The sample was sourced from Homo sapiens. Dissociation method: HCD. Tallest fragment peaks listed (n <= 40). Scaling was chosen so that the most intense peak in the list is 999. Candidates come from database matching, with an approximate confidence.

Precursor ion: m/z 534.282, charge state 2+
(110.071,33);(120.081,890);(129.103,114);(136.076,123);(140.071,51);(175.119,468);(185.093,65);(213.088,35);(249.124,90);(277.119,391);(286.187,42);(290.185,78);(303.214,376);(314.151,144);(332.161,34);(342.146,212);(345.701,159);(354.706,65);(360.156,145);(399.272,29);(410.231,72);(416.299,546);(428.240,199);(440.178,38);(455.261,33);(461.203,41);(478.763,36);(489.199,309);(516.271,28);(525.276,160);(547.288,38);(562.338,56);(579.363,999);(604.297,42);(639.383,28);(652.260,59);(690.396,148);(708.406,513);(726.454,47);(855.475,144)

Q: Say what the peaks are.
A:
y1	175.119
y2	303.214
y3	416.299
y4	579.363
y4^2	290.185
y5	708.406
y5^2	354.706
y6	855.475
y6^2	428.240
y7^2	478.763
b2	213.088
b3	360.156
b4	489.199
b5	652.260
y2-17	286.187
y3-17	399.272
y4-17	562.338
y5-18	690.396
y5-18^2	345.701
b3-18	342.146
a2	185.093
a3	332.161
a4	461.203
prec-18^2	525.276
int(TF)	249.124
int(FE)	277.119
imm. F	120.081
imm. Y	136.076

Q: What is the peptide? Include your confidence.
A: [-17.0265]-QTFEYLKR
Confidence: 99%

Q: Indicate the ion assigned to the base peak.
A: The peak at m/z 579.363 belongs to y4, i.e. the last 4 residues (YLKR), charge 1+.

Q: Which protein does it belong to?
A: VIP36-like protein (LMAN2L, Q9H0V9), residues 46 to 53.

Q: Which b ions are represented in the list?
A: b2, b3, b4 and b5.